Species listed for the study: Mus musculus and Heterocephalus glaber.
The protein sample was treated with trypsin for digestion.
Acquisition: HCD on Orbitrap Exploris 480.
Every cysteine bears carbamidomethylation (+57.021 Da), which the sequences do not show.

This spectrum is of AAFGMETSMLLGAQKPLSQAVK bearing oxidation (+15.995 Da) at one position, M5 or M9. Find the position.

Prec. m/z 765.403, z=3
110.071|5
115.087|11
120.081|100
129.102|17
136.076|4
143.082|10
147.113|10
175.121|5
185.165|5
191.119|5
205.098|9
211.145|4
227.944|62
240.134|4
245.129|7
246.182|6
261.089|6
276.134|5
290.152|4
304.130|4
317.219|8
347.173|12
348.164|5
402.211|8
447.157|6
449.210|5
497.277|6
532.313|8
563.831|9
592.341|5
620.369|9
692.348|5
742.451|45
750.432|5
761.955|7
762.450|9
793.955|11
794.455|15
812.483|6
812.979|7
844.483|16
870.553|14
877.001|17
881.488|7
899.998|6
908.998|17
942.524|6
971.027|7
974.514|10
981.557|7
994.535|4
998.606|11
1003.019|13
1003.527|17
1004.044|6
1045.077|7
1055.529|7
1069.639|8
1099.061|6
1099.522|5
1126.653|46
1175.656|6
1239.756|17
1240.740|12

Putting the modification on M9 matches y15++ at 793.955, y16++ at 844.483 and y17++ at 908.998; putting it on M5 does not. M9 is the site: AAFGMETSM[Oxidation]LLGAQKPLSQAVK.

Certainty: near certain
Fragment ions:
- a2, 115.087
- Imm-F, 120.081
- y1-H2O, 129.102
- b2, 143.082
- y1, 147.113
- internal FG, 205.098
- internal PL, 211.145
- y2, 246.182
- internal ME, 261.089
- internal AFG, 276.134
- b3, 290.152
- y3, 317.219
- b4, 347.173
- internal TSM[Oxidation]L, 449.210
- internal PLSQA, 497.277
- y5, 532.313
- y11++, 563.831
- y12++, 620.369
- y7, 742.451
- y14++, 750.432
- y15-CH4SO++, 761.955
- y15-CH4SO++ isotope, 762.450
- y15++, 793.955
- y15++ isotope, 794.455
- y16-CH4SO++, 812.483
- y16-CH4SO++ isotope, 812.979
- y16++, 844.483
- y8, 870.553
- y17-CH4SO++, 877.001
- y17-H2O++, 899.998
- y17++, 908.998
- y18-CH4SO++, 942.524
- y19-CH4SO++, 971.027
- y18++, 974.514
- y9-NH3, 981.557
- y9, 998.606
- y19++, 1003.019
- y19++ isotope, 1003.527
- y10, 1069.639
- y11, 1126.653
- y12, 1239.756